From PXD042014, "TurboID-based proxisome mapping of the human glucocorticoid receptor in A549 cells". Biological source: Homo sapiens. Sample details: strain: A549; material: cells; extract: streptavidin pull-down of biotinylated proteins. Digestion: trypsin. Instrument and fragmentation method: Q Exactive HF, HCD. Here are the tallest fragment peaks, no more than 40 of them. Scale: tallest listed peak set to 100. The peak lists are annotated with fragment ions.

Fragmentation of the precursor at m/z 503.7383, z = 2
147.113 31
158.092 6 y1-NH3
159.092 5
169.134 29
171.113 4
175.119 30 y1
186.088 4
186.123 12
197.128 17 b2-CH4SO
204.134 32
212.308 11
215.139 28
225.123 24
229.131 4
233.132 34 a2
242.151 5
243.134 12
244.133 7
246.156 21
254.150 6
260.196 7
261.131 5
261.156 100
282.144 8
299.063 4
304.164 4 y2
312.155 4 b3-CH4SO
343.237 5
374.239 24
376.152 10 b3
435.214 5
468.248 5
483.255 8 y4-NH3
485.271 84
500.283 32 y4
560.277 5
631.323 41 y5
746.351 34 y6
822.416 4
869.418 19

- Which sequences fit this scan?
  1. M[+15.9949]IDMPVER	99%

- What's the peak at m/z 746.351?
  At m/z 746.351: y6, corresponding to the last 6 residues (DMPVER), charge 1+.

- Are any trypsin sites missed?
  No site was missed.

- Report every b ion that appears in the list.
  b3.